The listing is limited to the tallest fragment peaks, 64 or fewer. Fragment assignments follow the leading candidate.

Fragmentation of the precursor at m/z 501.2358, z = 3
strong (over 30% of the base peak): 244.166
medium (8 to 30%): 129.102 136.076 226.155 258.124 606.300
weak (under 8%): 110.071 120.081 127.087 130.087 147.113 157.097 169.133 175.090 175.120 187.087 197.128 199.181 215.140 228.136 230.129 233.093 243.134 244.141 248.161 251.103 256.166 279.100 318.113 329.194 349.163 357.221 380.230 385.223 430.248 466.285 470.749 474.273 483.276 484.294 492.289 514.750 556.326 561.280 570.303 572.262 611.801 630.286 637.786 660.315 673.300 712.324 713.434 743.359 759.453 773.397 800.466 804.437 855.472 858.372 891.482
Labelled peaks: 175.120 (y1); 606.300 (y6); 743.359 (y7); 858.372 (y8); 514.750 (y10(2+)); 572.262 (y11(2+)); 637.786 (y12(2+)); 673.300 (y13(2+)); 157.097 (b2); 228.136 (b3); 129.102 (a2); 318.113 (internal AMN[Deamidated]); 110.071 (immonium H); 136.076 (immonium Y)
Top hit: GVAMN[Deamidated]AVDHPYGGGR
Certainty: secure
Precursor error: +5.1 ppm
Intensity explained: 25%
Protein's organism: Methanococcus maripaludis
Measured neutral mass: 1500.686 Da

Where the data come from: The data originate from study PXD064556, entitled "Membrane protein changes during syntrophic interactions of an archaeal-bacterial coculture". The study's record names Nitratidesulfovibrio vulgaris str. Hildenborough and Methanococcus maripaludis S2. The protease used was trypsin. Acquired on Orbitrap Exploris 480 with HCD.